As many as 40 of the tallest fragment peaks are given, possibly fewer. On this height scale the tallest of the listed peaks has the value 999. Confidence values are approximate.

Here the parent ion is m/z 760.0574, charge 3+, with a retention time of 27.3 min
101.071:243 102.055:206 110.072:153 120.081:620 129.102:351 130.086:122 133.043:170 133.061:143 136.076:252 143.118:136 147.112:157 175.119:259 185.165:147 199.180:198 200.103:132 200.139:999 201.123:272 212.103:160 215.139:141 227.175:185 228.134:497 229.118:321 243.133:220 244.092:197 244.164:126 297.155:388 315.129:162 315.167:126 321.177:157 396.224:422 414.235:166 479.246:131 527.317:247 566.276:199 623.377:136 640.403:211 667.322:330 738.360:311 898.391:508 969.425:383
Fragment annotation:
  101.071 immonium Q
  102.055 immonium E
  129.102 y1-H2O
  130.086 y1-NH3
  133.043 immonium C(cam)
  147.112 y1
  199.180 int(LL-CO)
  200.103 int(AQ)
  200.139 a2
  201.123 int(LS)
  215.139 int(LE-CO)
  227.175 int(LL)
  228.134 b2
  229.118 int(DL)
  243.133 int(LE)
  244.092 int(QD)
  297.155 b3-H2O
  315.129 int(AQD)
  315.167 b3
  321.177 y3
  396.224 b4-H2O
  414.235 b4
  479.246 y5
  527.317 b5
  566.276 y6
  640.403 b6
  667.322 y7
  738.360 y8
  898.391 y9
  969.425 y10
Proposed sequence: (cam)-GLSVLLLEAQDLAC(cam)ATSSASSK (70%)
Measured neutral mass: 2277.150 Da

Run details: The peptides result from digestion with trypsin. The fragmentation method was HCD, and the measurements were made on Q Exactive HF.